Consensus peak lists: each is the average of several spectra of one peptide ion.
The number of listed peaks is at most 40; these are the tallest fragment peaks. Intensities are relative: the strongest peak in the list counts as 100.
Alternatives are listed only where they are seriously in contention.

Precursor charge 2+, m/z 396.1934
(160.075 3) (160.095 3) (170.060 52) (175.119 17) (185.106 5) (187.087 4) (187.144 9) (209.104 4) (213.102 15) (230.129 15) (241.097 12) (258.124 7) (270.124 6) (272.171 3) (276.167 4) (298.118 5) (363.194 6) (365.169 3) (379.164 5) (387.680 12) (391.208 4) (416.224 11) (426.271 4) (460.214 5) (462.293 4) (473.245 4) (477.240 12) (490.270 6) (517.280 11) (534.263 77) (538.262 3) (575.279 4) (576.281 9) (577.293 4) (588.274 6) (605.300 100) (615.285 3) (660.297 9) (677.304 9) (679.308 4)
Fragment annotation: 175.119 -> y1+, 276.167 -> y2+, 477.240 -> y4+, 534.263 -> y5+, 605.300 -> y6+, 258.124 -> b2+, 460.214 -> y4-NH3+, 588.274 -> y6-NH3+, 230.129 -> a2+, 387.680 -> parent-NH3++
Call: WAGNSTR (almost certain, 99%)
Mods: none; Elemental formula: C33H50N12O11; Calculated monoisotopic mass: 790.3722 Da; Intensity explained: 53%; Protein: 5-methyltetrahydropteroyltriglutamate--homocysteine methyltransferase (metE, P25665); Location: 27-33

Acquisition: The sample analysed here came from Escherichia coli. Fragmentation mode: HCD.